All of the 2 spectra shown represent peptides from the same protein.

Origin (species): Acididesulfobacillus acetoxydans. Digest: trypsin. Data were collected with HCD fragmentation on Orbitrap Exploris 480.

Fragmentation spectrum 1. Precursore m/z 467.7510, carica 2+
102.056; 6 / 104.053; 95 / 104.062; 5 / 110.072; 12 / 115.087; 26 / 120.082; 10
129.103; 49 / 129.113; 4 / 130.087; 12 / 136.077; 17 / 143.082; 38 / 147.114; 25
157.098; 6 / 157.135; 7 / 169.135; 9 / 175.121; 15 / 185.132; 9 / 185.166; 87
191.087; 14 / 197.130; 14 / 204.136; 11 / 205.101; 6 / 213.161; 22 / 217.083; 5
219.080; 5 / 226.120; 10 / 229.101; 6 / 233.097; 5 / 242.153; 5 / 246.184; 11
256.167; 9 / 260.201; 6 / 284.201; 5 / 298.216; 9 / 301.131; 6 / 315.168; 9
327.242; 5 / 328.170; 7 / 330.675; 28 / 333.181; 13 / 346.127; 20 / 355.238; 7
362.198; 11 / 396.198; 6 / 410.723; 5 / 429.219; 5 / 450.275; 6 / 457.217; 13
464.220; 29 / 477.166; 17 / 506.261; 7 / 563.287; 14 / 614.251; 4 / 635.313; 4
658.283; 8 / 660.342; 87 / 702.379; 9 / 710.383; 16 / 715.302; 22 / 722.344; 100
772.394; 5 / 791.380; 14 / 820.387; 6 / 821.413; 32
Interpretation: LVSEEMVK
Probability: 0.99
Assignments: y1 = 147.114, y2 = 246.184, y5 = 635.313, y6 = 722.344, y7 = 821.413, b2 = 213.161, y1-H2O = 129.103, y1-NH3 = 130.087, a2 = 185.166, internal SEE = 346.127, internal SEEM = 477.166, Imm-E = 102.056, Imm-M = 104.053

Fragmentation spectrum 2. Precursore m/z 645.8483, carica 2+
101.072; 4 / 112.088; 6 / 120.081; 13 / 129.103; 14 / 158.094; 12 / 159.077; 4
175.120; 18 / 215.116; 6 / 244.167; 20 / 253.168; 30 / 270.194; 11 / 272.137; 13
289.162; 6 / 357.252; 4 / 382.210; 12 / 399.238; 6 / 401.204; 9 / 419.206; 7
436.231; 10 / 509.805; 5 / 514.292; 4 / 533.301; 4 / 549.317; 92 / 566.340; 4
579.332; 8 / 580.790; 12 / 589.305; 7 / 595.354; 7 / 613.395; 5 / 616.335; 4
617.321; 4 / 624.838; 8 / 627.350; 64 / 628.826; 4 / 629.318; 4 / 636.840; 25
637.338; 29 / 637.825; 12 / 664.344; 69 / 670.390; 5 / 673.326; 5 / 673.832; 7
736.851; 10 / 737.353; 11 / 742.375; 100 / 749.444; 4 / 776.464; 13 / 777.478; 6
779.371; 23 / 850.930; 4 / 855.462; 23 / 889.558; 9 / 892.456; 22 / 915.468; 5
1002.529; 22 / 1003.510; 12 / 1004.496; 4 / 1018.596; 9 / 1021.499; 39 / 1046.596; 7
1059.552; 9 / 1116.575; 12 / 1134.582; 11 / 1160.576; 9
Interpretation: LREIDDLFGGR
Probability: 0.99
Assignments: y1 = 175.120, y3 = 289.162, y4 = 436.231, y5 = 549.317, y6 = 664.344, y7 = 779.371, y8 = 892.456, y9 = 1021.499, y10 2+ = 589.305, b2 = 270.194, b3 = 399.238, b5 = 627.350, b6 = 742.375, b7 = 855.462, b8 = 1002.529, b9 = 1059.552, b10 = 1116.575, y1-NH3 = 158.094, y2-NH3 = 215.116, y3-NH3 = 272.137, y4-NH3 = 419.206, y10-NH3 = 1160.576, y10-NH3 2+ = 580.790, b2-NH3 = 253.168, b3-NH3 = 382.210, parent-H2O 2+ = 636.840, parent-NH3 2+ = 637.338, Imm-R-NH3 = 112.088, Imm-F = 120.081

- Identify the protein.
  Alanine dehydrogenase (DEACI_2540, A0A8S0WGR0).

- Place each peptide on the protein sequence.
  LREIDDLFGGR (203-213), LVSEEMVK (248-255).

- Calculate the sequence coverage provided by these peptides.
  5% (19 of 371 residues).